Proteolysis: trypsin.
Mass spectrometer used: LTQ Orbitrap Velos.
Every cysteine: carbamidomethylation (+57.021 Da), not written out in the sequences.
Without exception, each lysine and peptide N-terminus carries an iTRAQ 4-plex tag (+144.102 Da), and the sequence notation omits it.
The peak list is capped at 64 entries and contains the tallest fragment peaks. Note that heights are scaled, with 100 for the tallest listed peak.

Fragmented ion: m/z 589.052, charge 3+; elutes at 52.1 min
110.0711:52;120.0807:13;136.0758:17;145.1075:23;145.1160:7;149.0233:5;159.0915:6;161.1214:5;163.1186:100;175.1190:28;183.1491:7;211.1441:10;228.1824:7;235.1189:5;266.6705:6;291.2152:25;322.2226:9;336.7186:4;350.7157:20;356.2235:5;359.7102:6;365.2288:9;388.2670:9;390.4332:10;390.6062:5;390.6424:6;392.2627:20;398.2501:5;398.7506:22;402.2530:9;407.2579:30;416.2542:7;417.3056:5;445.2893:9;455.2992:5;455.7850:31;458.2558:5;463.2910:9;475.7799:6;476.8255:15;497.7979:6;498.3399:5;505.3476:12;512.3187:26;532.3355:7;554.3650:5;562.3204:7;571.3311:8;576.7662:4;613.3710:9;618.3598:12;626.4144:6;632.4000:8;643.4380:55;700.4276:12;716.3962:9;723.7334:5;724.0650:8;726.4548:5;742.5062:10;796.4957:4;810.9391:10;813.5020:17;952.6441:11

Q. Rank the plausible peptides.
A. KGPELPLVPVKR (near certain, 99%)

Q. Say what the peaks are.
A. 175.1190 [y1]; 322.2226 [y4(2+)]; 350.7157 [b4(2+)]; 398.2501 [b5-H2O(2+)]; 407.2579 [b5(2+)]; 417.3056 [b1]; 455.7850 [b6(2+)]; 476.8255 [y7(2+)]; 626.4144 [y4-NH3]; 643.4380 [y4]; 700.4276 [b4]; 742.5062 [y5]; 813.5020 [b5]; 952.6441 [y7]

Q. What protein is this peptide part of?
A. U5 small nuclear ribonucleoprotein 40 kDa protein (SNRNP40, Q96DI7), residues 8 to 19.